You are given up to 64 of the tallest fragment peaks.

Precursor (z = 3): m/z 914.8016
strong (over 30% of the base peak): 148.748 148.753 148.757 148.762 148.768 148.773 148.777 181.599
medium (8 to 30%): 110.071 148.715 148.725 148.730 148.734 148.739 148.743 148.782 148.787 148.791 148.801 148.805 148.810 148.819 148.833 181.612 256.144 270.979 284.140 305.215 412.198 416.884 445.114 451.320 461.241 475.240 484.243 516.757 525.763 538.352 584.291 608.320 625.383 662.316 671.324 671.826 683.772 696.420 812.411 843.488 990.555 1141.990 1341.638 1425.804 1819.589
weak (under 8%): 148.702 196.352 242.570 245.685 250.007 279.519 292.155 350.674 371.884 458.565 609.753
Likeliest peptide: [TMTpro]-STDFGHTYQPWQFFASSK[TMTpro], 0.99
Calculated mass: 2741.3735 Da
Error: +3.5 ppm
Explained intensity: 28%
Cleavages seen: 11 of 17
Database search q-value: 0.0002
Organism: Mus musculus
Measured neutral mass: 2741.383 Da
Residues whose order the peaks leave open: S1-D3, F4-G5, Y8-Q9, P10-Q12
Assignments:
| m/z | ion |
|---|---|
| 110.071 | imm H |
| 305.215 | tag ion |
| 412.198 | internal QPW |
| 451.320 | y1 |
| 475.240 | b6²⁺ |
| 516.757 | b7-H2O²⁺ |
| 525.763 | b7²⁺ |
| 538.352 | y2 |
| 608.320 | b3 |
| 625.383 | y3 |
| 662.316 | b9-H2O²⁺ |
| 671.324 | b9²⁺ |
| 671.826 | b9²⁺ isotope |
| 696.420 | y4 |
| 812.411 | b5 |
| 843.488 | y5 |
| 990.555 | y6 |
| 1341.638 | b9 |

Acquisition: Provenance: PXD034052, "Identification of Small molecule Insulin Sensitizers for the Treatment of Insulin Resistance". Organism(s): Mus musculus. The sample: multiplex: pooled TMTpro-16plex channels of mixed experimental conditions. Digestion was done with trypsin. Instrument: Orbitrap Eclipse, HCD.